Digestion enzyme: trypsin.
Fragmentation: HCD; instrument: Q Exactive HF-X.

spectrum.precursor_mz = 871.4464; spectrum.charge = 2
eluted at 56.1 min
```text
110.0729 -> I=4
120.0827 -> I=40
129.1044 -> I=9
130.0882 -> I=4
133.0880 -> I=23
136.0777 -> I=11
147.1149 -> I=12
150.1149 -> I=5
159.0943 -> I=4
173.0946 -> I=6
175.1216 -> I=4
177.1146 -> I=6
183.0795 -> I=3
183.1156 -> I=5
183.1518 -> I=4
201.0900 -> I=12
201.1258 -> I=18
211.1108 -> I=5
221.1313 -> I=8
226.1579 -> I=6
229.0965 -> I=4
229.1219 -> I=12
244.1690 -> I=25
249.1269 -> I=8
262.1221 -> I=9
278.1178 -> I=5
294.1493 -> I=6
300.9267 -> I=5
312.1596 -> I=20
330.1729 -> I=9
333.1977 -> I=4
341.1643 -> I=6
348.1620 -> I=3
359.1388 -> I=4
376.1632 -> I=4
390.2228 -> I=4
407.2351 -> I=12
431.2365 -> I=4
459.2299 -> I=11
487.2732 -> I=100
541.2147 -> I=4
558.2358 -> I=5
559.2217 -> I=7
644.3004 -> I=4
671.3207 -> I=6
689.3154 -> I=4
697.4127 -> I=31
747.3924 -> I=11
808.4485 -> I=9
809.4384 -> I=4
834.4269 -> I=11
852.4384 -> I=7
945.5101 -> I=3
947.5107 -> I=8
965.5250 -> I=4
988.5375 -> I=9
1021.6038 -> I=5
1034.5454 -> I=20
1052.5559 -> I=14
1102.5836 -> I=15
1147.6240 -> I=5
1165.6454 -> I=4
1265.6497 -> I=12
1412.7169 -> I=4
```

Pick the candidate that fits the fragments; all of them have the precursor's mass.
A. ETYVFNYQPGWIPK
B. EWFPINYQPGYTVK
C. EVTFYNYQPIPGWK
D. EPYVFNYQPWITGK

Select C (EVTFYNYQPIPGWK).

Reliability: confident
Identified fragments: 120.0827 imm(F); 129.1044 y1-18; 130.0882 y1-17; 136.0777 imm(Y); 147.1149 y1; 159.0943 imm(W); 201.1258 a2; 211.1108 b2-18; 221.1313 int(TF-28); 229.1219 b2; 249.1269 int(TF); 278.1178 int(YN); 312.1596 b3-18; 330.1729 b3; 333.1977 y2; 341.1643 int(PGW); 390.2228 y3; 459.2299 b4-18; 487.2732 y4; 697.4127 y6; 808.4485 y7-17; 988.5375 y8; 1102.5836 y9; 1265.6497 y10; 1412.7169 y11